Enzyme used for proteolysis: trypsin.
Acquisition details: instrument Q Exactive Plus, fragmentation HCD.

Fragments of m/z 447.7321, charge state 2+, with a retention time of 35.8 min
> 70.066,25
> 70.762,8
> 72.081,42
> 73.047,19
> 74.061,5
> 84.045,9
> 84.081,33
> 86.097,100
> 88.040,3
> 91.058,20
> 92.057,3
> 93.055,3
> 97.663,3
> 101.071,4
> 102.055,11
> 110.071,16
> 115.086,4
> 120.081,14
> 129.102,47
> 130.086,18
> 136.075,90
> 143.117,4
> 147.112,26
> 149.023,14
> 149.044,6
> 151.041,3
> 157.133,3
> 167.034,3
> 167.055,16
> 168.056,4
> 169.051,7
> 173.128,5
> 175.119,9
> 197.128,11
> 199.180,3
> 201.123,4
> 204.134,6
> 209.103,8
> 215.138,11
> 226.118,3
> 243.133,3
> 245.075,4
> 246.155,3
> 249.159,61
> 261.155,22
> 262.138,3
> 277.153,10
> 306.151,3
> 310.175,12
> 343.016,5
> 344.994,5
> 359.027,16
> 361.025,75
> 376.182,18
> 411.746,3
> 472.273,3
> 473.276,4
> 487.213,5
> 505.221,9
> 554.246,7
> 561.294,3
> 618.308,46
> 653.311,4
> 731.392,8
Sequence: YILEN(+0.98)GGK, 99%
PTMs: deamidation on N5
Chemical formula: C40H63N9O14
Monoisotopic mass: 893.4494 Da
Error: +0.2 ppm
Cleavages seen: 7 of 7
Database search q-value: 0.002
Neutral mass: 893.450 Da
Residues whose order the peaks leave open: none
Peak identities: imm E-H2O = 84.045; imm K-NH3 = 84.081; imm L/I = 86.097; imm E = 102.055; y1-H2O = 129.102; y1-NH3 = 130.086; imm Y = 136.075; y1 = 147.112; y2 = 204.134; int. LE-CO = 215.138; int. LE = 243.133; int. EN(+0.98) = 245.075; a2 = 249.159; y3 = 261.155; b2 = 277.153; y4 = 376.182; y5-H2O = 487.213; y5 = 505.221; y6 = 618.308; y7 = 731.392